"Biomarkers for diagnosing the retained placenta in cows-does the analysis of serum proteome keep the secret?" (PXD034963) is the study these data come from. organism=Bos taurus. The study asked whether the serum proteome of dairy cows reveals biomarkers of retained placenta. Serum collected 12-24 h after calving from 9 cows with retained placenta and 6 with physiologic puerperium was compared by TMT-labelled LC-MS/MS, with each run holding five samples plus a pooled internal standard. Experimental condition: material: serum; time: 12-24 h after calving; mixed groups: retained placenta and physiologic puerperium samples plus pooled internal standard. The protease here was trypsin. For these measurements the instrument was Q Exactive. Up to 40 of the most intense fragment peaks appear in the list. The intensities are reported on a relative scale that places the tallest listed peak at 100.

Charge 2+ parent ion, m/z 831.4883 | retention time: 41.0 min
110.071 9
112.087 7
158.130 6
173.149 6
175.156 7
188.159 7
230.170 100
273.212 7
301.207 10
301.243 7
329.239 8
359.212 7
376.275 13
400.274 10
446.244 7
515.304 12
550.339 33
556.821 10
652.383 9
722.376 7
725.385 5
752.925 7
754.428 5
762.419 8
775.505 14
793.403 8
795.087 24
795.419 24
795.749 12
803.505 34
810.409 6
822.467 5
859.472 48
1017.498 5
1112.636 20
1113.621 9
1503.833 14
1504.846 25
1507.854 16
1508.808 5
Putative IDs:
#1 [TMT6plex]-ESK[TMT6plex]PPDSSK[TMT6plex] (99%)
Intensity explained: 53% | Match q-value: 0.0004 | Measured neutral mass: 1660.962 Da | Order not shown by the fragments: P5-D6
Interpreted peaks: 376.275: y1, 550.339: y3, 762.419: y5, 859.472: y6, 652.383: y8^2+, 359.212: b1, 446.244: b2, 803.505: b3, 1112.636: b6, 556.821: b6^2+, 775.505: a3, 230.170: cleaved tag